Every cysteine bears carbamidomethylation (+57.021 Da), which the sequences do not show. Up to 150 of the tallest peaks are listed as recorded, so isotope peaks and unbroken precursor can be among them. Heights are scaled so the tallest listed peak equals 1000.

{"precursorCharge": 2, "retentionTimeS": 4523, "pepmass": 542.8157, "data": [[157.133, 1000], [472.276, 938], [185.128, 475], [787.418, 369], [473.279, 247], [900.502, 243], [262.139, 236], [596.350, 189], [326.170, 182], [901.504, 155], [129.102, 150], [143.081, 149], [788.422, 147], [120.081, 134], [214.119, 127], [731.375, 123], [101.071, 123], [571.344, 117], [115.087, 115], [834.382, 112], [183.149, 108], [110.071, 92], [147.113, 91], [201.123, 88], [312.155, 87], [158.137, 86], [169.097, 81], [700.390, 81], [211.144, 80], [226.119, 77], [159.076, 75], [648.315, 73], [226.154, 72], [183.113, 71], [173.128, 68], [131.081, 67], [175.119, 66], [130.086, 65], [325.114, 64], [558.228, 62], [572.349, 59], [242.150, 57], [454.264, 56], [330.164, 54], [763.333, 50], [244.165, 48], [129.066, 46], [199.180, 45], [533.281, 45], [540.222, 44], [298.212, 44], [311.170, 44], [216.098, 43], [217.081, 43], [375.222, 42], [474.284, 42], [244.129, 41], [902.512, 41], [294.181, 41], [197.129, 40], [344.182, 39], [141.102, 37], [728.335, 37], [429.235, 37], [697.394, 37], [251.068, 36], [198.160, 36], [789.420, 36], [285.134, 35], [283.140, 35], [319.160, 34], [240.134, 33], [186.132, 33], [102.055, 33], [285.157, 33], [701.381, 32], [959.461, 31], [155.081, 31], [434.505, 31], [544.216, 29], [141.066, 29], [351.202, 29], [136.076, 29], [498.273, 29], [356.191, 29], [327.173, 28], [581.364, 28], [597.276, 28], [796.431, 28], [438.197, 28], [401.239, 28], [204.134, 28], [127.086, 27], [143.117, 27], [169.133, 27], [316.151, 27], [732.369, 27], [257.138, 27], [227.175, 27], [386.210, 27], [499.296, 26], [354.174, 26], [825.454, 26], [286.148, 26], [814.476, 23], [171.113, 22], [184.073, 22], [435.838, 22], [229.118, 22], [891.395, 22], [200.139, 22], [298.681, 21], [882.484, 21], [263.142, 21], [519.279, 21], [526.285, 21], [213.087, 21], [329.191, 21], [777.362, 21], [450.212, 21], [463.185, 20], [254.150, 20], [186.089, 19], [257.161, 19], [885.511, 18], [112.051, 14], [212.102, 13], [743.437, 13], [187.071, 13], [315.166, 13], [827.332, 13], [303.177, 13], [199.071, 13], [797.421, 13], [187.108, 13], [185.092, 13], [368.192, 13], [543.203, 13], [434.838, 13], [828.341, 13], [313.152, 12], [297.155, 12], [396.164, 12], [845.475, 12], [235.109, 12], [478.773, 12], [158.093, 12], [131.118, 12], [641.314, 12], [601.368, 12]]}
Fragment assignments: a2 at 157.133, y4 at 472.276, b2 at 185.128, y7 at 787.418, y4 isotope at 473.279, y8 at 900.502, y2 at 262.139, int(EVP) at 326.170, y8 isotope at 901.504, y1-H2O at 129.102, y7 isotope at 788.422, y5 at 571.344, int(PL-CO) at 183.149, y1 at 147.113, int(LS) at 201.123, int(LSE-H2O) at 312.155, a2 isotope at 158.137, y6 at 700.390, int(PL) at 211.144, int(LS-H2O) at 183.113, int(LS-CO) at 173.128, y1-NH3 at 130.086, y5 isotope at 572.349, y4-H2O at 454.264, int(LSE) at 330.164, int(IL-CO) at 199.180, b3 at 298.212, int(SE) at 217.081, y3 at 375.222, y4 2nd isotope at 474.284, y2-H2O at 244.129, y8 2nd isotope at 902.512, int(VP) at 197.129, int(LSEV) at 429.235, y7 2nd isotope at 789.420, b2 isotope at 186.132, imm(E) at 102.055, int(EVP) isotope at 327.173, int(VP-CO) at 169.133, int(SEV) at 316.151, int(IL) at 227.175, int(EV) at 229.118, y8-H2O at 882.484, y2 isotope at 263.142, int(SE-H2O) at 199.071
Rank 1: AILSEVPLDK
Estimated probability: 0.99
Mods: none | Formula: C49H85N11O16 | Calculated mass: 1083.6176 Da | Protein: Rhodanese domain-containing protein (D9Q98_008717, A0A9D4YU82) | Location: 222-231 | Organism: Chlorella vulgaris | Order taken from the database: A1-I2

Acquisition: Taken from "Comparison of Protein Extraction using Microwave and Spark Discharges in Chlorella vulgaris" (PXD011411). This one is from Chlorella vulgaris. Sample conditions: material: whole cells; treatment: spark discharge; extract: pellet; time: directly processed. Protein cleavage by trypsin. Instrument and fragmentation method: Q Exactive, HCD.